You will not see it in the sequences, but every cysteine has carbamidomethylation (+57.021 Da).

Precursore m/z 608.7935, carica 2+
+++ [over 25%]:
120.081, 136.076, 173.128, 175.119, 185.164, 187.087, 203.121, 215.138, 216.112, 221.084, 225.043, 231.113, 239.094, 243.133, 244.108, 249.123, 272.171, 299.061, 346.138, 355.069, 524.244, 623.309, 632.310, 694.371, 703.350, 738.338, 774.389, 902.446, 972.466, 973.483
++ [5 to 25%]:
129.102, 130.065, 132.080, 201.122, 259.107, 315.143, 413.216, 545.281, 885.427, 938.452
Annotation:
mz,ion
175.12,y(1)
272.17,y(2)
545.28,y(4)
632.31,y(5)
703.35,y(6)
774.39,y(7)
902.45,y(8)
973.48,y(9)
244.11,b(2)
315.14,b(3)
885.43,y(8)-NH3
216.11,a(2)
Likeliest peptide: GWAQAASSWPR
Estimated probability: 99%
Mods: none | Calculated monoisotopic mass: 1215.5785 Da | Explained intensity: 35% | Stretches of unproven order: G1-W2, S8-W9

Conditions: The analysed material came from Homo sapiens. The spectra were recorded with HCD fragmentation.